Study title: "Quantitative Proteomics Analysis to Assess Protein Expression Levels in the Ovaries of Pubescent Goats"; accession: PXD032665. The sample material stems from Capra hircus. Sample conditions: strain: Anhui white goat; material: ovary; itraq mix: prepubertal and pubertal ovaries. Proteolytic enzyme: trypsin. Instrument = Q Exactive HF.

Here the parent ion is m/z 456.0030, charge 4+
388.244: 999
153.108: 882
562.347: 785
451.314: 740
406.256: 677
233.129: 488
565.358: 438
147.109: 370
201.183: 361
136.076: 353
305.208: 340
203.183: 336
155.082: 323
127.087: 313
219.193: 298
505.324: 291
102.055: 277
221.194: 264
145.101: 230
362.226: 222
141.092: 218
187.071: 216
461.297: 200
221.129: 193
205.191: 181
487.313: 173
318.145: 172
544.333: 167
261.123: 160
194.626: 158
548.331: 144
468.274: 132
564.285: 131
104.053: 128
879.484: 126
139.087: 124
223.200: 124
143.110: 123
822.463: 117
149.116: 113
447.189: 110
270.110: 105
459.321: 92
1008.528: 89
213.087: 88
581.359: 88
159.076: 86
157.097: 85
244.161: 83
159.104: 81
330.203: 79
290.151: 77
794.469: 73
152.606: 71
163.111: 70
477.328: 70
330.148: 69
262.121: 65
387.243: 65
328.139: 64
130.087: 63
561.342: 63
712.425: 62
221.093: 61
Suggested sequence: [iTRAQ8plex]-TVGPYGETFNK[iTRAQ8plex] (99%)
Formula: C69[13C]14H129N19[15N]2O24; Monoisotopic mass: 1819.9930 Da; Precursor error: -5.5 ppm; Measured neutral mass: 1819.983 Da; Order not fixed by the main ion series: P4-Y5
Peak labels: 102.055 -> imm. E, 136.076 -> imm. Y, 305.208 -> cleaved tag, 318.145 -> internal GPY, 406.256 -> b1, 451.314 -> y1, 477.328 -> a2, 487.313 -> b2-H2O, 505.324 -> b2, 544.333 -> b3-H2O, 548.331 -> y2-NH3, 562.347 -> b3, 565.358 -> y2, 712.425 -> y3, 794.469 -> a5, 822.463 -> b5, 879.484 -> b6, 1008.528 -> b7